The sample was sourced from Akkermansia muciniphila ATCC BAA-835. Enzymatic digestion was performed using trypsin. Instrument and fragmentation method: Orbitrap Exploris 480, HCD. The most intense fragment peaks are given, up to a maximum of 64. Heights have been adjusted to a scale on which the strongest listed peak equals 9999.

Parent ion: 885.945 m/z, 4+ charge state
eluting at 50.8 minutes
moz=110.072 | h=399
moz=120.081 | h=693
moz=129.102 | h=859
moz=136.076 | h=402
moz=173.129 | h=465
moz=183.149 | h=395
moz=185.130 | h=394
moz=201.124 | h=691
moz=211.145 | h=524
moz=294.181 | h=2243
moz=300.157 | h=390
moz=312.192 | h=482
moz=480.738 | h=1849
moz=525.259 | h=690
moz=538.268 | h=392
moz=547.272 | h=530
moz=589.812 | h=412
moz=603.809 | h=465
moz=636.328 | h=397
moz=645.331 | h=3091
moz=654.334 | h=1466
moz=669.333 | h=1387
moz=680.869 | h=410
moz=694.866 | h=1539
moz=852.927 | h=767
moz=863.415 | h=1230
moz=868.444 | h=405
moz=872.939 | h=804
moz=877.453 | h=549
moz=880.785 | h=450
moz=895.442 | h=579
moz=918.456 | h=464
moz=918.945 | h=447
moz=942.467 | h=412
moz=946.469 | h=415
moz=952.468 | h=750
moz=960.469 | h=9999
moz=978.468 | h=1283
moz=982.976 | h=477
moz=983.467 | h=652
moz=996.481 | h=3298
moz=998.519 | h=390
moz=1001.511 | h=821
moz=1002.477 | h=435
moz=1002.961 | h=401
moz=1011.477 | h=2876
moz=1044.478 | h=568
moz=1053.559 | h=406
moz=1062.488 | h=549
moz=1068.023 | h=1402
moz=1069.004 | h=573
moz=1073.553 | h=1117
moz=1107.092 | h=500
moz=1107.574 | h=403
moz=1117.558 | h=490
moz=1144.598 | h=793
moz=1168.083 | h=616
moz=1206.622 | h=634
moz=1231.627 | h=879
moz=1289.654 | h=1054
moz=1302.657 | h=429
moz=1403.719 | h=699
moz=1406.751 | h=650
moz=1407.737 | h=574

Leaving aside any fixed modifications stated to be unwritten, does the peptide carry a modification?
No, nothing to report.

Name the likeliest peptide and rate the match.
LAAEHFPETPLTVIGEMTAETASALPPGYRHFS
Estimated confidence: 0.99

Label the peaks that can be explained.
y8 = 960.469, b9 = 996.481, b12-H2O²⁺ = 645.331, y19²⁺ = 1011.477, internal TPL-H2O = 294.181, y8²⁺ = 480.738, b13-H2O²⁺ = 694.866, b12²⁺ = 654.334, y20²⁺ = 1068.023, b6 = 669.333, b9-H2O = 978.468, y7 = 863.415, y9 = 1073.553, b12-H2O = 1289.654, y11 = 1231.627, y10 = 1144.598, y16²⁺ = 852.927, y13 = 1403.719, F immonium = 120.081, internal TV = 201.124, b13 = 1406.751, b11 = 1206.622, y22²⁺ = 1168.083, b8 = 895.442, b28-H2O²⁺ = 1407.737, b10²⁺ = 547.272, internal PL = 211.145, y21²⁺ = 1117.558, internal TPL = 312.192, y18²⁺ = 982.976, b11²⁺ = 603.809, internal TV-CO = 173.129, y17²⁺ = 918.456, y19-H2O²⁺ = 1002.477, y12 = 1302.657, y8-H2O = 942.467, Y immonium = 136.076, y19-NH3²⁺ = 1002.961, H immonium = 110.072, internal PL-CO = 183.149, b2 = 185.130, b10-H2O²⁺ = 538.268, internal IGE = 300.157

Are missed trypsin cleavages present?
After R30; 1 in total.

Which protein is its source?
Thiamine-monophosphate kinase (thiL, B2UPF2), residues 266 to 298.